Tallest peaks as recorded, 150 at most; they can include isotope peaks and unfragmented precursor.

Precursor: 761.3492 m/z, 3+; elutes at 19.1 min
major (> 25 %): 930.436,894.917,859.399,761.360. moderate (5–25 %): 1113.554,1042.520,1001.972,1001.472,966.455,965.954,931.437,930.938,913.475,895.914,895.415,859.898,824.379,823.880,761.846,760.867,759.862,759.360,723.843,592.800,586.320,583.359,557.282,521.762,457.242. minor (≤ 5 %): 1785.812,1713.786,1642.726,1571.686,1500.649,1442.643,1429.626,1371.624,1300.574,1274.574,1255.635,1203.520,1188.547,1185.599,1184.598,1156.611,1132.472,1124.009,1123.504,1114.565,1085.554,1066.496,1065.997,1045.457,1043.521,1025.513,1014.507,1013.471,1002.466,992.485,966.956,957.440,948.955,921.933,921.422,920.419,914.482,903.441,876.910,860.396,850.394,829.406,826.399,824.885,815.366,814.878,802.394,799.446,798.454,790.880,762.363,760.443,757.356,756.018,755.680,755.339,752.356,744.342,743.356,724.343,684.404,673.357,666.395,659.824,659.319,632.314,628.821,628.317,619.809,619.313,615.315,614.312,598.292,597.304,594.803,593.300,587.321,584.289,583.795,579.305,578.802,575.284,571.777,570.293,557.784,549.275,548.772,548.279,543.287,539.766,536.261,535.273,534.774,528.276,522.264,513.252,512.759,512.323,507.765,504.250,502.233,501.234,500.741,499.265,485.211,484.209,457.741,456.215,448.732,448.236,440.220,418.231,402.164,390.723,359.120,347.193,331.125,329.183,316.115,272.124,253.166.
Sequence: QQEGSTAMTDQLYTTHDISR [90%]
Molecular formula: C93H148N28O37S | Precursor error: -1.0 ppm | Share of listed intensity explained: 3% | From protein: DNA-binding response regulator (MXAN_1093, Q1DDC0) | Location: 2-21 | Species: Myxococcus xanthus | Neutral mass: 2281.026 Da
Marked peaks:
- y7, 829.406
- y8 +Y, 992.485
- y13²⁺, 790.880
- y14²⁺ +A, 826.399
- y15²⁺ +T, 876.910
- y16²⁺ +S, 920.419
- y17²⁺ +G, 948.955
- y18²⁺ +E, 1013.471
- b19-H2O²⁺, 1045.457
- precursor-H2O³⁺, 755.339
- precursor-H2O³⁺ M+1, 755.680
- precursor-H2O³⁺ M+2, 756.018

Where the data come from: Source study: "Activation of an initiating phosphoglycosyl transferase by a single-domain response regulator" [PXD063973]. In terms of species, the sample is from Myxococcus xanthus DK 1622. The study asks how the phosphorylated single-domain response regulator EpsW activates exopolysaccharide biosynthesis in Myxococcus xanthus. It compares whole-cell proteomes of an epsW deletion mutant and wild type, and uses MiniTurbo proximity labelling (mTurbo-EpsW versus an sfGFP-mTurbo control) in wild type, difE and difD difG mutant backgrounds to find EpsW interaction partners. Sample details: strain: DK1622 background; material: cells. The proteins had been digested by trypsin. Instrument: Orbitrap Exploris 480, HCD.